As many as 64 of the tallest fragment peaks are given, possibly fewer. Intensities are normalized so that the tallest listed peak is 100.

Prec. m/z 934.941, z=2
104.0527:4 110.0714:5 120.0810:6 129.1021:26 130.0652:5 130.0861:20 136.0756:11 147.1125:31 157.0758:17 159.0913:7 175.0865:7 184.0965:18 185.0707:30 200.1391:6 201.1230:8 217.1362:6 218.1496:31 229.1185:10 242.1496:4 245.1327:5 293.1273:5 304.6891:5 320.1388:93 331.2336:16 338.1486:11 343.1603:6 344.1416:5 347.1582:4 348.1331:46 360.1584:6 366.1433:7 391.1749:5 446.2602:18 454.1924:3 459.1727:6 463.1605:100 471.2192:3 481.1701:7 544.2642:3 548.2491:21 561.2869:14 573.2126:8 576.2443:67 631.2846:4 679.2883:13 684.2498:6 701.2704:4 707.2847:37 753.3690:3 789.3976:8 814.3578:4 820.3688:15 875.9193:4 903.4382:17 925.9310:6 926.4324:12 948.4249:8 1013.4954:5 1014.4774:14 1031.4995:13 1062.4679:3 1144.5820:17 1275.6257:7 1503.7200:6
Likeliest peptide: W[Oxidation]YDLMIQNK[Succinyl]DDLAK
ID confidence: firm, 99%
Lower-ranked matches: none
Modifications: oxidation on W1 and succinylation on K9; Elemental formula: C83H125N19O28S; Bonds covered: 12 of 13; Taxon: Mus musculus; Stretches of unproven order: W1-Y2
Interpreted peaks:
463.1605 b3-H2O
576.2443 b4-H2O
348.1331 b2-H2O
707.2847 b5-H2O
218.1496 y2
147.1125 y1
129.1021 y1-H2O
130.0861 y1-NH3
446.2602 y4
1144.5820 y9
903.4382 y7
331.2336 y3
820.3688 b6-H2O
1014.4774 y8-NH3
561.2869 y5
1031.4995 y8
926.4324 precursor-NH3²⁺
338.1486 a2
136.0756 imm Y
229.1185 int. DL
573.2126 int. NK[Succinyl]DD
201.1230 y2-NH3
789.3976 y6
948.4249 b7-H2O
366.1433 b2
1275.6257 y10
481.1701 b3
175.0865 a1
159.0913 imm W
217.1362 int. LM-CO
343.1603 int. NK[Succinyl]
925.9310 precursor-H2O²⁺
360.1584 int. DLM
200.1391 y2-H2O
1503.7200 y12
459.1727 int. K[Succinyl]DD
1013.4954 y8-H2O
245.1327 int. LM
344.1416 int. K[Succinyl]D
104.0527 imm M
242.1496 int. IQ
1062.4679 b8-H2O
544.2642 y5-NH3
471.2192 int. QNK[Succinyl]

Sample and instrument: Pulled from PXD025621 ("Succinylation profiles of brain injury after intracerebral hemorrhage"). The sample was prepared from Mus musculus. The study asks how lysine succinylation of brain proteins changes after intracerebral hemorrhage in mice. Hemorrhage was induced by collagenase injection into the left striatum, with saline-injected sham controls. Brain tissue was taken 3 days later for label-free quantitative succinylproteomics, with three biological replicates per group. Experimental condition: strain: C57BL/6; material: brain tissue; treatment: sham (saline injection); time: 3 days after surgery; extract: succinyllysine-enriched peptides. Digestion was done with trypsin. Instrument and fragmentation method: Q Exactive HF, HCD.